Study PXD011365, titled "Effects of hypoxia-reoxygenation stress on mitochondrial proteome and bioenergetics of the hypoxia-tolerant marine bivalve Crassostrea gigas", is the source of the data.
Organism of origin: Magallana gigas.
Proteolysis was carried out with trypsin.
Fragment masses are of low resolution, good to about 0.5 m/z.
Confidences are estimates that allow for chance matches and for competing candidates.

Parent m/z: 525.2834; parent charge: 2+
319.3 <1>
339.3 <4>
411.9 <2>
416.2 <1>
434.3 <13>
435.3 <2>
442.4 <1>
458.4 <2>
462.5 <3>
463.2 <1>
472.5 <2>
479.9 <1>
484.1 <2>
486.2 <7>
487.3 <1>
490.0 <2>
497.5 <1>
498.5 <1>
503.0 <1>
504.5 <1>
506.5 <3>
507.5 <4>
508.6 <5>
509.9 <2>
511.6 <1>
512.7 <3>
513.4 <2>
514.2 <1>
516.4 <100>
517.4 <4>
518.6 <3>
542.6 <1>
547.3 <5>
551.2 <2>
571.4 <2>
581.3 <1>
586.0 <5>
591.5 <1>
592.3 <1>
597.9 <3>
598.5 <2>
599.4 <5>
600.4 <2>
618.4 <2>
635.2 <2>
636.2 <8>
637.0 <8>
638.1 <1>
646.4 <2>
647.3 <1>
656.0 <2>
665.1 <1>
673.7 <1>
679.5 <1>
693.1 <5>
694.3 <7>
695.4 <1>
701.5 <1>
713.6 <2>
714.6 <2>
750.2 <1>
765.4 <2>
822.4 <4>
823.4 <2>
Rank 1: QVQFIDATK 95%
PTMs: none; Error: -2.9 ppm; Explained intensity: 58%; Bond coverage: 4 of 8; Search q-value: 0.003; Measured neutral mass: 1048.552 Da; Residues whose order the peaks leave open: Q1-V2, D6-K9
Annotated peaks: 339.3: b3-NH3, 411.9: y7^2, 434.3: y4, 435.3: y4 M+1, 486.2: b4-NH3, 487.3: b4-NH3 M+1, 516.4: parent-H2O^2, 547.3: y5, 599.4: b5-NH3, 600.4: b5-NH3 M+1, 694.3: y6, 695.4: y6 M+1, 822.4: y7, 823.4: y7 M+1